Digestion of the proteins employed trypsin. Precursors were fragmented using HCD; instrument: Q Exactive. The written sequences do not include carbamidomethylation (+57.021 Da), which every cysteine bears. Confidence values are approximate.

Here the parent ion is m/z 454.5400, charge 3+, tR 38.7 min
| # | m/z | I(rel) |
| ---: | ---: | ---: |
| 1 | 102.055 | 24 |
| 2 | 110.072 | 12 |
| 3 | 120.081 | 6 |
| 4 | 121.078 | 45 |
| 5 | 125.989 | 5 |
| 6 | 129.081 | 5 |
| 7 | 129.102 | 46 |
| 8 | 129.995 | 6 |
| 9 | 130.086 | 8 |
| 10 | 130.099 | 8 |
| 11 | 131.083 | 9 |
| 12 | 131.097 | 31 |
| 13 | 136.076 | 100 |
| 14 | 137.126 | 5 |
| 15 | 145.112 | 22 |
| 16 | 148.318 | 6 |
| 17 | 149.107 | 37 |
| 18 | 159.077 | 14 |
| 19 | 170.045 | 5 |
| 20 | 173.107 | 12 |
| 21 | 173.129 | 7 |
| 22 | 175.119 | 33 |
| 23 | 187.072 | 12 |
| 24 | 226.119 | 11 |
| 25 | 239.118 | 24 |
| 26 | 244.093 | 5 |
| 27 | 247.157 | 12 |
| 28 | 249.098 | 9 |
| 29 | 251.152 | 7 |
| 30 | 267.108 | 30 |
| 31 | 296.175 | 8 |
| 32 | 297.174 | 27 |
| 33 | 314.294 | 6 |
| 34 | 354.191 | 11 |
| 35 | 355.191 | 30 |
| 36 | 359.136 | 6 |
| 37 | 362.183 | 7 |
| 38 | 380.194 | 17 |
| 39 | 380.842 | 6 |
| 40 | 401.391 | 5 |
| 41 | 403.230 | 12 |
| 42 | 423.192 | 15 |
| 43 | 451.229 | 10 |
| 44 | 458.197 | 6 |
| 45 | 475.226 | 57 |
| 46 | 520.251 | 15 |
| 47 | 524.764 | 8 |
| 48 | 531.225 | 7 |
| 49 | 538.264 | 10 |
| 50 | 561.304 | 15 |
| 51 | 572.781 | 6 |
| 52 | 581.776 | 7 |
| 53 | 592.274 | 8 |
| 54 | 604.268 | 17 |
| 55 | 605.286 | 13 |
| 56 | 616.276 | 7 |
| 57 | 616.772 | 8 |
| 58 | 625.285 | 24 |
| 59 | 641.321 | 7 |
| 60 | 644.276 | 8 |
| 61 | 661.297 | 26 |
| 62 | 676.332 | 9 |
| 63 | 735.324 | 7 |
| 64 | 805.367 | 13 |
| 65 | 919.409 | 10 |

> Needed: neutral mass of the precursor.
The calculation (m/z − 1.00728) × 3 returns 1360.598 Da.

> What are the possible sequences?
EHIASYGEGNER - 0.99

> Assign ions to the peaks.
a1 (102.055), imm H (110.072), int. AS-CO (131.083), imm Y (136.076), int. AS (159.077), y1 (175.119), int. GE (187.072), b4++ (226.119), a2 (239.118), int. NE (244.093), b2-H2O (249.098), int. HI (251.152), b2 (267.108), b3-H2O (362.183), b3 (380.194), b4 (451.229), y4-NH3 (458.197), y4 (475.226), b5-H2O (520.251), b5 (538.264), y5 (604.268), y6 (661.297)
Probably mixed in: LSDKNEDGTLDR (3+, m/z 454.89): y3 (403.230), y5 (561.304), y7 (805.367), y8 (919.409)